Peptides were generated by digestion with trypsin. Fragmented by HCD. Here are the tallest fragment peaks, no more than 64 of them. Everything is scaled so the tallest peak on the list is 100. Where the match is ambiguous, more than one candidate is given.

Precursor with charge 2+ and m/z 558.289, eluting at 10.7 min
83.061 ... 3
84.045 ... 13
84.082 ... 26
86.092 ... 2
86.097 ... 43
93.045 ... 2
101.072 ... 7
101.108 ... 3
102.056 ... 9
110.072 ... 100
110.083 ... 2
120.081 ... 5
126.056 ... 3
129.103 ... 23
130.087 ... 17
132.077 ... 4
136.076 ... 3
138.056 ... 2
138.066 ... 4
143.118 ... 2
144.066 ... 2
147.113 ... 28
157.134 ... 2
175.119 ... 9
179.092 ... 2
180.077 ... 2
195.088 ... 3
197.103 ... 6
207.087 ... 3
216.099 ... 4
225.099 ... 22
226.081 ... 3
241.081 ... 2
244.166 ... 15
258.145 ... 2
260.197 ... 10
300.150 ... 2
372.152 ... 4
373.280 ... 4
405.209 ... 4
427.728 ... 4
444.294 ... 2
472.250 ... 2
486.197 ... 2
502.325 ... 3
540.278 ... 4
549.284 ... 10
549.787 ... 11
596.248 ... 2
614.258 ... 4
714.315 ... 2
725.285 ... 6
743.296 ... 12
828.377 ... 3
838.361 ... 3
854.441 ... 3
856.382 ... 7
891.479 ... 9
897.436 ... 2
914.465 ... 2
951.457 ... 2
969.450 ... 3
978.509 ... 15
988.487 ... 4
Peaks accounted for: y1 (147.113) | y2 (260.197) | y3 (373.280) | y4 (502.325) | y8 (891.479) | y9 (978.509) | b2 (225.099) | b5 (486.197) | b6 (614.258) | b7 (743.296) | b7 2+ (372.152) | b8 (856.382) | y1-H2O (129.103) | y1-NH3 (130.087) | b2-H2O (207.087) | b6-H2O (596.248) | b7-H2O (725.285) | b8-H2O (838.361) | b9-H2O (951.457) | a2 (197.103) | prec-H2O 2+ (549.284) | SQ internal (216.099) | imm(E-H2O) (84.045) | imm(K-NH3) (84.082) | imm(L/I) (86.097) | imm(Q) (101.072) | imm(K) (101.108) | imm(E) (102.056) | imm(H) (110.072) | prec-H2O 2+ isotope (549.787)
Peptide: HSSSSQELLK
Estimated confidence: very strong, 99%
Calculated mass: 1114.5619 Da
Bond coverage: 7 of 9
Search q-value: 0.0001
Observed mass: 1114.563 Da